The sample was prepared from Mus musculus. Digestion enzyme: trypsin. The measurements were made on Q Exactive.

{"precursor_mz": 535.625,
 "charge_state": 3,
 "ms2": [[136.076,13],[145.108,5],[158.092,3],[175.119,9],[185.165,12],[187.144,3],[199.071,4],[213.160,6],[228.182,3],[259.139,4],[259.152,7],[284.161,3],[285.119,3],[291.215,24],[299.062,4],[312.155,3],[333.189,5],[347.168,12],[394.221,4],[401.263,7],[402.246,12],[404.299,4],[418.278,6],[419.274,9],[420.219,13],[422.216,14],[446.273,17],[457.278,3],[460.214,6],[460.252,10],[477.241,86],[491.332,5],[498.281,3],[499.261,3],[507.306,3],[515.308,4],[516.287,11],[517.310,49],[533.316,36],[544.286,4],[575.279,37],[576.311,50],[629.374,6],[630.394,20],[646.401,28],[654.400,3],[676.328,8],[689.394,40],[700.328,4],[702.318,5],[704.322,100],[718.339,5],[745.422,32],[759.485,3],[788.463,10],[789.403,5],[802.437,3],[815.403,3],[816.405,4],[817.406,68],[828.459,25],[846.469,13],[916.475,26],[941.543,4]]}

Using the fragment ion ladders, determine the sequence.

The 3+ precursor at m/z 535.625 corresponds to a neutral mass of 1603.853 Da.

y ions in order from the C-terminus, measured from water plus a proton (19.018):
y1 175.119: +156.101 = R
y? 420.219: +245.100 = tentatively M + N, order unknown
y? 477.241: +57.022 = G
y? 576.311: +99.070 = V
y? 689.394: +113.083 = L/I
y? 788.463: +99.069 = V
Going from the last y ion to the whole peptide (MH+): 816.40 = a gap that this step does not resolve

b series, N-terminal residue first, counted from a proton (1.007):
b2 347.168: +346.161 = tentatively A + M, or D + S, after taking off the terminal +144.10, order unknown
b3 460.252: +113.084 = L/I
b4 575.279: +115.027 = D
b5 704.322: +129.043 = E
b6 817.406: +113.084 = L/I
b7 916.475: +99.069 = V

These singly charged ions give only part of the sequence: {346.161}LDELVLVG{245.100}R. Mass does not tell L from I, so L stands for either.

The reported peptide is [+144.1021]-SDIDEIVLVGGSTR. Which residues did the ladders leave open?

[+144.1021]-SD weighs 346.161, for the gap of 346.161.
GST weighs 245.101, for the gap of 245.100.
Its calculated mass is 1603.854 Da, and the precursor gives 1603.853.

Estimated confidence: 99%
Assigned peaks: 175.12 (y1+), 420.22 (y4+), 477.24 (y5+), 576.31 (y6+), 689.39 (y7+), 788.46 (y8+), 347.17 (b2+), 460.25 (b3+), 575.28 (b4+), 704.32 (b5+), 817.41 (b6+), 916.48 (b7+), 158.09 (y1-NH3+), 259.14 (y2-NH3+), 460.21 (y5-NH3+), 676.33 (a5+), 185.17 (int. IV-CO), 213.16 (int. IV), 145.11 (whole tag)